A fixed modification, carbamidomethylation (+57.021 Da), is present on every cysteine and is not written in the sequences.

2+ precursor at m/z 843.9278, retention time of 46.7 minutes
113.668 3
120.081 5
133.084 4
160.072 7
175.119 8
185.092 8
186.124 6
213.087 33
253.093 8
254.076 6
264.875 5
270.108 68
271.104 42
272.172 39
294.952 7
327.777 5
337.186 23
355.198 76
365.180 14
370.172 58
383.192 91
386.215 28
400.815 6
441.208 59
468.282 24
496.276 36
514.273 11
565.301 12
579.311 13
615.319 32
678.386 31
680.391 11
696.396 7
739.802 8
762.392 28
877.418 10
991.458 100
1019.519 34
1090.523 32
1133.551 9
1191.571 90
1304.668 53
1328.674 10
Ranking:
1. PDGIITVNDFTQNPR [moderate, 70%]
2. PDGLITVNDFTQNPR [very low, 30%]
Leucine and isoleucine cannot be told apart here.
Precursor neutral mass: 1685.841 Da
Marked peaks (first sequence): imm F 120.081, y1 175.119, a2 185.092, b2 213.087, b3 270.108, y2 272.172, a4 355.198, b4-H2O 365.180, b4 383.192, y3 386.215, internal TQNP 441.208, a5 468.282, b5 496.276, y4 514.273, b6-H2O 579.311, y5 615.319, b7-H2O 678.386, b7 696.396, y6 762.392, y7 877.418, y8 991.458, y9 1090.523, y10 1191.571, y11 1304.668

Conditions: Sample from Homo sapiens. The experiment used HCD for fragmentation.